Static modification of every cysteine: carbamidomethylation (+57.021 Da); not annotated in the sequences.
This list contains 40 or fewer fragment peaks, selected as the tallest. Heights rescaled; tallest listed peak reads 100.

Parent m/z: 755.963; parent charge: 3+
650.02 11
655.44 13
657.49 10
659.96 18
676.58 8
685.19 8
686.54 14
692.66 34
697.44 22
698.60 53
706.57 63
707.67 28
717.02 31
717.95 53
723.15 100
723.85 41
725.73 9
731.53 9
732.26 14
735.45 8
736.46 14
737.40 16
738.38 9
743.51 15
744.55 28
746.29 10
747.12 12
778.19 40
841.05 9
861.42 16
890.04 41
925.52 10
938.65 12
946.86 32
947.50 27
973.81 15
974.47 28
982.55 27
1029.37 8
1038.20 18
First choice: [Acetyl]-MEANGS[Phospho]PGTSGSANDSQHDPGK
How sure: moderate
Neutral mass: 2264.867 Da
Explained peaks: parent-H3PO4^3 at 723.15; y21^3 at 698.60; y18^2 at 890.04; y16^2 at 778.19; y19^2 at 946.86; b16-H3PO4^2 at 744.55; y20^2 at 982.55; y17^2 at 861.42; y18-H3PO4^2 at 841.05

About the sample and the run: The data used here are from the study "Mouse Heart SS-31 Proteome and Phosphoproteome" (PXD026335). Source species: Mus musculus. Experimental condition: material: heart; extract: phosphopeptide enrichment (Fe-IMAC); method: LTQ Orbitrap Velos, CID ion trap MS/MS. Peptides were generated by digestion with trypsin. Fragmentation type: CID. The fragment scans are low resolution (about ±0.5 m/z).